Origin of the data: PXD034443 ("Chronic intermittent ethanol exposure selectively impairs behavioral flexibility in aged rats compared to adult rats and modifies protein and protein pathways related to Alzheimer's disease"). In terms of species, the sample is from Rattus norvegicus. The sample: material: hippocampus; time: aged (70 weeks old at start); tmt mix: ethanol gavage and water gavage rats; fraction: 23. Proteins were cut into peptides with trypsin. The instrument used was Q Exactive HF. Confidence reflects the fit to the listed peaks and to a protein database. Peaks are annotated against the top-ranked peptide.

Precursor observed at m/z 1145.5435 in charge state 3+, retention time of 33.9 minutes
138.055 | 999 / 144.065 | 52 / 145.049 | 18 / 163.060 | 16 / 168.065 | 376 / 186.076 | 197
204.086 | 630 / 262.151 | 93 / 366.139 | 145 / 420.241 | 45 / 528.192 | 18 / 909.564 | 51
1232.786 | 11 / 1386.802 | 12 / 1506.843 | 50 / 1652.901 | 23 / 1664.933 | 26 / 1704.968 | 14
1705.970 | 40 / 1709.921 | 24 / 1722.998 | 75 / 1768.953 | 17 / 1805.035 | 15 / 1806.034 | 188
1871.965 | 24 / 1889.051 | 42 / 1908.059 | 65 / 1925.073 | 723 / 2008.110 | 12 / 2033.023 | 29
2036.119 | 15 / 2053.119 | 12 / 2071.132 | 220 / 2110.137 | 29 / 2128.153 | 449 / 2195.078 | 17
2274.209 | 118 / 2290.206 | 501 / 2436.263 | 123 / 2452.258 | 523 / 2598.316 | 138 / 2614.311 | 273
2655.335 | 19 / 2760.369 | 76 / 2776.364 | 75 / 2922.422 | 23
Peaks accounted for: no ion series assigned
Putative peptide: no reliable match